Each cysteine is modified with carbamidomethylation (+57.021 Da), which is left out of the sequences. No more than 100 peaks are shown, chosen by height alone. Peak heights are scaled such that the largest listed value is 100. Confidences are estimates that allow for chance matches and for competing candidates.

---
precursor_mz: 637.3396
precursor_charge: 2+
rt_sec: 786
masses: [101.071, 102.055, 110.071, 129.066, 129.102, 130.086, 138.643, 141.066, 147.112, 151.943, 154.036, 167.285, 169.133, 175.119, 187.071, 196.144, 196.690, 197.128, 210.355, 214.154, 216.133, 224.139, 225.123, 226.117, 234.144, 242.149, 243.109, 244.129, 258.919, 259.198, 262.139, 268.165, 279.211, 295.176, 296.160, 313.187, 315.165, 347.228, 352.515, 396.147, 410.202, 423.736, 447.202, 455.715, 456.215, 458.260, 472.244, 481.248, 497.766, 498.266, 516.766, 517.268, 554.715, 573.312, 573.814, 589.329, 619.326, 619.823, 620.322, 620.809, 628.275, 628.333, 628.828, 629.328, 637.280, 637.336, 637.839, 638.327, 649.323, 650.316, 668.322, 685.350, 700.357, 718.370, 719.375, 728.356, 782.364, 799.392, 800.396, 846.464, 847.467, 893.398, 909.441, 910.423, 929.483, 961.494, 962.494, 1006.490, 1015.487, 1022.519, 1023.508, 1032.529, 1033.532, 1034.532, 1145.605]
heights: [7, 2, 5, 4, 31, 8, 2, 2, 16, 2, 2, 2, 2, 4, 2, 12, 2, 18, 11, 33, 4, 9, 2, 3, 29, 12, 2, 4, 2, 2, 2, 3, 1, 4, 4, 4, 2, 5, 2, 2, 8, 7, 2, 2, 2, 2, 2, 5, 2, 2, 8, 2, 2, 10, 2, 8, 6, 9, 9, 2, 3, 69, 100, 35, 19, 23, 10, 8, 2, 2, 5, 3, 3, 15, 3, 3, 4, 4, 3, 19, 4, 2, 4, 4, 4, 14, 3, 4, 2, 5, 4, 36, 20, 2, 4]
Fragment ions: 147.112 y1 | 234.144 y2 | 347.228 y3 | 589.329 y5 | 718.370 y6 | 846.464 y7 | 423.736 y7^2 | 961.494 y8 | 481.248 y8^2 | 1032.529 y9 | 516.766 y9^2 | 1145.605 y10 | 573.312 y10^2 | 242.149 b2 | 313.187 b3 | 685.350 b6 | 799.392 b7 | 129.102 y1-H2O | 130.086 y1-NH3 | 216.133 y2-H2O | 458.260 y4-NH3 | 700.357 y6-H2O | 472.244 y8-H2O^2 | 224.139 b2-H2O | 225.123 b2-NH3 | 295.176 b3-H2O | 296.160 b3-NH3 | 410.202 b4-H2O | 668.322 b6-NH3 | 782.364 b7-NH3 | 909.441 b8-H2O | 910.423 b8-NH3 | 455.715 b8-NH3^2 | 1022.519 b9-H2O | 1023.508 b9-NH3 | 101.071 a1 | 214.154 a2 | 628.333 p-H2O^2 | 628.828 p-NH3^2 | 637.336 p^2 | 187.071 int AD | 243.109 int NQ | 244.129 int DK | 315.165 int ADK | 102.055 imm. E | 456.215 b8-NH3^2 13C | 517.268 y9^2 13C | 573.814 y10^2 13C | 629.328 p-NH3^2 13C | 637.839 p^2 13C | 719.375 y6 13C | 800.396 b7 13C | 847.467 y7 13C | 962.494 y8 13C | 1033.532 y9 13C | 1034.532 y9 13C2
Leading candidate: QLADKENQLSK
Est. probability: 0.99
Calculated mass: 1272.6674 Da
Matched intensity: 79%
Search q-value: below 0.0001
Protein match: Lamin-A-like isoform X2 (LOC116306100, A0A6P8IXY5)
Measured neutral mass: 1272.665 Da
Order taken from the database: none

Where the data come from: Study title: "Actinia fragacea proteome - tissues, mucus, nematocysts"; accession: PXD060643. The origin of the sample is Actinia fragacea. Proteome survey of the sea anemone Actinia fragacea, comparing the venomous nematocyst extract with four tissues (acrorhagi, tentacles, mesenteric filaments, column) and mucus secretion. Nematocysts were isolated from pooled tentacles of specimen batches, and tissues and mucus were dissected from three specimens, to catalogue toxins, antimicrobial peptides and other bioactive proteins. Conditions of this sample: material: nematocysts; extract: SDT buffer protein extract, trypsin digest. The digestion used trypsin. Acquisition was done on Q Exactive HF.